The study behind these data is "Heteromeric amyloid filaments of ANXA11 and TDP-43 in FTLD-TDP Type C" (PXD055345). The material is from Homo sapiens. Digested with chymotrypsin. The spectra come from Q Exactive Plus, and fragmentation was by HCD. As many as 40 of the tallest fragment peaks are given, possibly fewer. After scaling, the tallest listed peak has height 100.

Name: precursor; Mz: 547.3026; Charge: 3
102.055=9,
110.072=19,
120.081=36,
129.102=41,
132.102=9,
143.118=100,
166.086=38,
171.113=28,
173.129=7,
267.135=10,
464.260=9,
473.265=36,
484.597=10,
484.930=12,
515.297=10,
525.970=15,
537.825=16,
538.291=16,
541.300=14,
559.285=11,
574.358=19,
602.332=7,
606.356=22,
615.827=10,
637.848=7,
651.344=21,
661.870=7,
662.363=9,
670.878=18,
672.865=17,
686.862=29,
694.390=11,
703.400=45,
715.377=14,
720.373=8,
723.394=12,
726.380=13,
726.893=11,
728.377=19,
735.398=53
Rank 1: GIEEHGKVKM(+15.99)RGGLL
Match probability: 90%
Calculated monoisotopic mass: 1638.8876 Da
Observed mass: 1638.886 Da
Annotation: 132.102 y1, 662.363 y6, 537.825 y10^2, 606.356 y11^2, 670.878 y12^2, 735.398 y13^2, 171.113 b2, 574.358 y11-CH4SO^2, 661.870 y12-H2O^2, 703.400 y13-CH4SO^2, 143.118 a2, 525.970 p-CH4SO^3, 541.300 p-H2O^3, 102.055 imm(E), 110.072 imm(H)